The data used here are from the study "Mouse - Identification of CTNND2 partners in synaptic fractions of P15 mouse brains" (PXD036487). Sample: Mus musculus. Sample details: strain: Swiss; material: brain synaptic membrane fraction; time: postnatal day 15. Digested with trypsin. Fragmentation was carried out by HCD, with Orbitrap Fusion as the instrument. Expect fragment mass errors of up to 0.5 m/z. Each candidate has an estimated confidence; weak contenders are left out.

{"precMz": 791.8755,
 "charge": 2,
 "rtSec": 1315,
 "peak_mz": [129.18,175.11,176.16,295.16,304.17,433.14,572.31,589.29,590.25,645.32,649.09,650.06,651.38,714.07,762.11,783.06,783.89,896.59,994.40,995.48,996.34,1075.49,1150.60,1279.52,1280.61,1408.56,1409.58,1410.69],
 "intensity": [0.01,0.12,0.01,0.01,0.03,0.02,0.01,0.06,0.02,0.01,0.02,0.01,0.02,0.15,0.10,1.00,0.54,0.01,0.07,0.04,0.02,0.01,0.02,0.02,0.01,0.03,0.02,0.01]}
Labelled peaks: 175.11 is y1 +R; 304.17 is y2 +E; 433.14 is y3 +E; 589.29 is y4 +R; 994.40 is b8; 1150.60 is b9 +R; 1279.52 is b10 +E; 1408.56 is b11 +E; 783.06 is parent-H2O++; 590.25 is y4 iso1; 995.48 is b8 iso1; 1280.61 is b10 iso1; 1409.58 is b11 iso1
Proposed peptide: MYVTRPMDREER
Estimated probability: 99%
Could also be: none found
PTMs: none
Theoretical neutral mass: 1581.7392 Da
Cleavages seen: 4 of 11
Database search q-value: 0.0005
Protein's organism: Mus musculus
Observed mass: 1581.736 Da